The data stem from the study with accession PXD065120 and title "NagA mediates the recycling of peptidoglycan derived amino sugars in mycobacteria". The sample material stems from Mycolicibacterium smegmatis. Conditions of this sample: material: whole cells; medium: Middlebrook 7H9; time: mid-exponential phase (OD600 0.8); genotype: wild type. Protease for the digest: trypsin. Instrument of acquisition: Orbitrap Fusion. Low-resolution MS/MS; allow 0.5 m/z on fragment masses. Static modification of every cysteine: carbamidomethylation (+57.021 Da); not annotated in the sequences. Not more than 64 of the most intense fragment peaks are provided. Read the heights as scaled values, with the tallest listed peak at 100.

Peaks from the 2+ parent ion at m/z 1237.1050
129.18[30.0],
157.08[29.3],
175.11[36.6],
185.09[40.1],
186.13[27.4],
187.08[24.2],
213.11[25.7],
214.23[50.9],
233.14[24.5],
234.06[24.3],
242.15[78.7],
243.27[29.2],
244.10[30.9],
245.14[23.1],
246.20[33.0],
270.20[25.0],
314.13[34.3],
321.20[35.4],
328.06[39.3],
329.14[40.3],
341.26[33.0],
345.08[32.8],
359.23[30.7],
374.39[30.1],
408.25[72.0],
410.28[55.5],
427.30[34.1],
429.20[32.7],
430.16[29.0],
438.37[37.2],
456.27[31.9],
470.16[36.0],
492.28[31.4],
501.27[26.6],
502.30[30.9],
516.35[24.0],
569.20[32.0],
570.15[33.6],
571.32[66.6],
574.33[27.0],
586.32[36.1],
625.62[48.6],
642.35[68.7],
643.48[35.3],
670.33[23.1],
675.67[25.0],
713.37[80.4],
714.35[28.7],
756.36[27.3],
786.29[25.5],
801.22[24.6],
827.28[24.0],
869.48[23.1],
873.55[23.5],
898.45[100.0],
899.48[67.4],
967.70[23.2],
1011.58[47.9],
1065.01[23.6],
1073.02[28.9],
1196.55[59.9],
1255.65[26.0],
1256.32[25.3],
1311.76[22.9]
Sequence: GAIVNMTSVAAFDGQIGQAAYSSSK 99%
Theoretical neutral mass: 2472.1955 Da
Precursor mass error: -0.0 ppm
Matched intensity: 45%
Assigned peaks: b2 (129.18); a3 (214.23); b3 (242.15); y3 (321.20); b4 (341.26); y4 (408.25); a5 (427.30); y5 (571.32); b6 (586.32); y6 (642.35); y6 isotope (643.48); b7-NH3 (670.33); y7 (713.37); y7 isotope (714.35); b8-H2O (756.36); y16++ (801.22); b9 (873.55); y9 (898.45); y9 isotope (899.48); y10 (1011.58); y12 (1196.55); y13 (1311.76)